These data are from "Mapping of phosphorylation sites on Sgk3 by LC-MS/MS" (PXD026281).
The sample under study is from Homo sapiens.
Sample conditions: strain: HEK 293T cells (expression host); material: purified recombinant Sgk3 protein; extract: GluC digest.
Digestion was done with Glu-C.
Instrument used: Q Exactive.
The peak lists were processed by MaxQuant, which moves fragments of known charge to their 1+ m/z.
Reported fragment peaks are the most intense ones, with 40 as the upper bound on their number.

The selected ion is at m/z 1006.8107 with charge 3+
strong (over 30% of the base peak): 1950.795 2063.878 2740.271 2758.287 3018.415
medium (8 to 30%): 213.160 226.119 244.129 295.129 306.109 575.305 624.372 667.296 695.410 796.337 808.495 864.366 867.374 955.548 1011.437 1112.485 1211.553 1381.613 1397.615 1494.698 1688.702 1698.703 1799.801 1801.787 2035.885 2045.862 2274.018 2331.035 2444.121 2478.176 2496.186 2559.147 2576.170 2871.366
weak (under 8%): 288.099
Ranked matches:
1) FDC(+57.02)RDVAFTVGEGEDHDIPIGIDKALE	0.99
Modified residues: carbamidomethylation on C3; Monoisotopic mass: 3017.4077 Da; Explained intensity: 72%; Bond coverage: 14 of 26; From protein: Peptidyl-prolyl cis-trans isomerase FKBP5 (FKBP5, Q13451); Order taken from the database: F1-A7, G11-E12, G13-D15, H16-D17, P19-I20, K24-A25
Peak identities: 1950.80 = b17, 2063.88 = b18, 3018.42 = parent, 2758.29 = b25, 2740.27 = b25-H2O, 955.55 = y9, 2559.15 = b23, 2331.04 = b21, 2444.12 = b22, 2274.02 = b20, 2035.89 = a18, 2871.37 = b26, 1211.55 = b10, 1011.44 = b8, 244.13 = int(DK), 1698.70 = b15, 1397.62 = b12, 2045.86 = b18-H2O, 1112.49 = b9, 864.37 = b7, 624.37 = int(PIGIDK), 575.31 = y5